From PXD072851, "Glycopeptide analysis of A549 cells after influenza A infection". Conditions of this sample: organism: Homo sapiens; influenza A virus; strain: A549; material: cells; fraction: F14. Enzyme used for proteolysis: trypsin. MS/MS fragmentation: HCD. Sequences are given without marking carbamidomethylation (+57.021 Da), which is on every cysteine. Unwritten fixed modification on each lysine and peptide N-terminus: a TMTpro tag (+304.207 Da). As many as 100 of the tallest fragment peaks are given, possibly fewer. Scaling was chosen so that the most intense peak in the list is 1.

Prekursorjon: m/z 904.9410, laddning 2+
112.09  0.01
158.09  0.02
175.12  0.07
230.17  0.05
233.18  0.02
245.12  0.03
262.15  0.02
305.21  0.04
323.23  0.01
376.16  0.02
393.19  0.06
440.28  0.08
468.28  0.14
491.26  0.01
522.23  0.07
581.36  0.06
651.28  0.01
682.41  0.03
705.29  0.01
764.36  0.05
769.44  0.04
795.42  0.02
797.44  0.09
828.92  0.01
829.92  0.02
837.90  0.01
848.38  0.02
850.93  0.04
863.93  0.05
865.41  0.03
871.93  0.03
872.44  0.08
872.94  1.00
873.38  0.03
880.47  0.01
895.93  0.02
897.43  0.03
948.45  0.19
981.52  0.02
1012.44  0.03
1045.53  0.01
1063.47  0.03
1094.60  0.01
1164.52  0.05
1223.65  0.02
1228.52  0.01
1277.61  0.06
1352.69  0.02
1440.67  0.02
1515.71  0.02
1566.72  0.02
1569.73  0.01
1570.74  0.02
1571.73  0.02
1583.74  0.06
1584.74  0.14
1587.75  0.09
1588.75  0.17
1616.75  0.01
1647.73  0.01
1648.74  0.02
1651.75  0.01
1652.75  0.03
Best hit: YLTDM(+15.99)TLEEMSR
ID confidence: doubtful
Close rivals: YLTDM(+15.99)TIEEMSR, doubtful; YITDM(+15.99)TLEEMSR, doubtful; YITDM(+15.99)TIEEMSR, doubtful
Measured neutral mass: 1807.867 Da
Peak annotations, taking the likeliest candidate: 872.94 -> parent-CH4SO²⁺, 948.45 -> y8-CH4SO, 468.28 -> b1, 797.44 -> b4, 440.28 -> a1, 522.23 -> y4, 175.12 -> y1, 1277.61 -> y11-CH4SO, 393.19 -> y3, 581.36 -> b2, 764.36 -> y6, 1164.52 -> y10-CH4SO, 769.44 -> a4, 305.21 -> tag ion, 245.12 -> y2-NH3, 865.41 -> y7, 682.41 -> b3, 1012.44 -> y8, 1063.47 -> y9-CH4SO, 981.52 -> b6-CH4SO, 1223.65 -> b8-CH4SO, 848.38 -> y7-NH3, 262.15 -> y2, 158.09 -> y1-NH3, 1352.69 -> b9-CH4SO, 895.93 -> parent-H2O²⁺, 376.16 -> y3-NH3, 651.28 -> y5, 880.47 -> b5-CH4SO, 112.09 -> imm R-NH3, 1094.60 -> b7-CH4SO, 1616.75 -> b11-H2O, 1045.53 -> b6, 1228.52 -> y10